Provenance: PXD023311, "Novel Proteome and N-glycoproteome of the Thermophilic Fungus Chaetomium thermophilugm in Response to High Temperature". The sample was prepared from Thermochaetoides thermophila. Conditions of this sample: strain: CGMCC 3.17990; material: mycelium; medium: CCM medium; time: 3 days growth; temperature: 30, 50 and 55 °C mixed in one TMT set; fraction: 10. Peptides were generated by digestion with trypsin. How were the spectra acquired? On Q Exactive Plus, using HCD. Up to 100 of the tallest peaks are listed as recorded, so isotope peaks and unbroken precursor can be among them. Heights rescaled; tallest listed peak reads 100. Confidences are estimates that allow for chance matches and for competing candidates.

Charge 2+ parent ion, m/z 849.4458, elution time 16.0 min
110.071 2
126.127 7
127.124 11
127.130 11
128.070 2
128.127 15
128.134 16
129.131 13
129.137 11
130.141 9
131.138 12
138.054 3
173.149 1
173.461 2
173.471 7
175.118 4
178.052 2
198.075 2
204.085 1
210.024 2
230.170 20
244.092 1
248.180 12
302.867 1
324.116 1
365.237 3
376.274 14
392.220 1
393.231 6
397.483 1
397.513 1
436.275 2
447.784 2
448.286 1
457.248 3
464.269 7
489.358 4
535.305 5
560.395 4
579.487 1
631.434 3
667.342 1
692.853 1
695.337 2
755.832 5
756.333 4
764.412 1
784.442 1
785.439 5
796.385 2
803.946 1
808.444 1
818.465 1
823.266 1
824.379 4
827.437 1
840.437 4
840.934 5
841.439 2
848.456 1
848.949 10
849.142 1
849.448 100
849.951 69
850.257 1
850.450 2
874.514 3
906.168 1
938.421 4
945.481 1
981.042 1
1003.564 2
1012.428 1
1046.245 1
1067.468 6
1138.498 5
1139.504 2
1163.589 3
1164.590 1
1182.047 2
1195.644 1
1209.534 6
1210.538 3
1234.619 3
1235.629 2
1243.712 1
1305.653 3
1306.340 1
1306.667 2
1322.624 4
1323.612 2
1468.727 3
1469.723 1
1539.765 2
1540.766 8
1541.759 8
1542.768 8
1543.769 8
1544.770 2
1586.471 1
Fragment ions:
m/z 376.274: y1
m/z 489.358: y2
m/z 560.395: y3
m/z 631.434: y4
m/z 874.514: y6
m/z 1003.564: y7
m/z 1163.589: y8
m/z 1234.619: y9
m/z 1305.653: y10
m/z 393.231: b1
m/z 464.269: b2
m/z 535.305: b3
m/z 695.337: b4
m/z 824.379: b5
m/z 938.421: b6
m/z 1067.468: b7
m/z 1138.498: b8
m/z 1209.534: b9
m/z 1322.624: b10
m/z 365.237: a1
m/z 436.275: a2
m/z 667.342: a4
m/z 796.385: a5
m/z 840.437: precursor-H2O^2+
m/z 840.934: precursor-NH3^2+
m/z 849.448: precursor^2+
m/z 230.170: cleaved tag
m/z 126.127: tag reporter
m/z 127.124: tag reporter
m/z 127.130: tag reporter
m/z 128.127: tag reporter
m/z 128.134: tag reporter
m/z 129.131: tag reporter
m/z 129.137: tag reporter
m/z 130.141: tag reporter
m/z 131.138: tag reporter
m/z 841.439: precursor-NH3^2+ iso1
m/z 849.951: precursor^2+ iso1
m/z 850.450: precursor^2+ iso2
m/z 1139.504: b8 iso1
m/z 1164.590: y8 iso1
m/z 1210.538: b9 iso1
m/z 1235.629: y9 iso1
m/z 1306.667: y10 iso1
Top candidate: [+229.1629]-YAAC[+57.0215]ENEAAIK[+229.1629], secure
Chemical formula: C68[13C]8H122N16[15N]2O23S
Theoretical neutral mass: 1696.8860 Da
Precursor error: -5.3 ppm
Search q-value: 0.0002
Species: Chaetomium thermophilum
Precursor neutral mass: 1696.877 Da
Order not shown by the fragments: none